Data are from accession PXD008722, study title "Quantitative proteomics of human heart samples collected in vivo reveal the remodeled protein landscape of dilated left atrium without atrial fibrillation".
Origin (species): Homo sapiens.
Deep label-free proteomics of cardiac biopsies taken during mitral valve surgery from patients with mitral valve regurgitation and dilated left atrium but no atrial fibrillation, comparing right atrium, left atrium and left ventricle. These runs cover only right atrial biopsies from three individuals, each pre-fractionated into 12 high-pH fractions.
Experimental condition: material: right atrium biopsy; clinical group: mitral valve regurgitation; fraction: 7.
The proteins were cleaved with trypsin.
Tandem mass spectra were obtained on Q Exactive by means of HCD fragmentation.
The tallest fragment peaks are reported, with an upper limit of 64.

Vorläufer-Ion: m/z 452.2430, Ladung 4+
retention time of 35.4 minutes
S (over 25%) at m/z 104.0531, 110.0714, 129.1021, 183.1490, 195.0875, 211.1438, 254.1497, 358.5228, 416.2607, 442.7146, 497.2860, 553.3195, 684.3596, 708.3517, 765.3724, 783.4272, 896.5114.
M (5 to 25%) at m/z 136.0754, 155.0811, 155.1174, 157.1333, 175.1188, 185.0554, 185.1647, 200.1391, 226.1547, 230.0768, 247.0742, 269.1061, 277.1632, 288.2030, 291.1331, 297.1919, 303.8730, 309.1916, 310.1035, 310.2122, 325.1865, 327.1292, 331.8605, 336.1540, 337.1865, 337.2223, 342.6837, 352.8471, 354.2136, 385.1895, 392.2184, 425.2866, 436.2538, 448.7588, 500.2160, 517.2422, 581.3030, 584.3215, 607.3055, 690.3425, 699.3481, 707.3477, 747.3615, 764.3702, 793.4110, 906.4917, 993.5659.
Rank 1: KAPGVMDNPLVMHQLR (secure, 99%)
Calculated mass: 1804.9440 Da
Intensity explained: 67%
Cleavages seen: 13 of 15
Protein: Myosin-6 (MYH6, P13533)
Protein's organism: Homo sapiens
Residues the ladder does not order: K1-A2, V5-M6
Fragment matches: immonium H = 110.0714, y5 = 684.3596, y6 = 783.4272, y8²⁺ = 497.2860, immonium M = 104.0531, y4 = 553.3195, int(PGV) = 254.1497, int(PL-CO) = 183.1490, int(PL) = 211.1438, y7 = 896.5114, y3 = 416.2607, y1 = 175.1188, int(PGVMD) = 500.2160, int(PG) = 155.0811, b4 = 354.2136, int(NPL) = 325.1865, y6²⁺ = 392.2184, y8 = 993.5659, b5-NH3 = 436.2538, y8³⁺ = 331.8605, b7 = 699.3481, int(MD) = 247.0742, y7²⁺ = 448.7588, int(DN) = 230.0768, int(PLV) = 310.2122, y2 = 288.2030, y5²⁺ = 342.6837, b4-NH3 = 337.1865, y4²⁺ = 277.1632, int(PGVM) = 385.1895, b3 = 297.1919, int(MH) = 269.1061, b2 = 200.1391, int(DNP) = 327.1292, b6 = 584.3215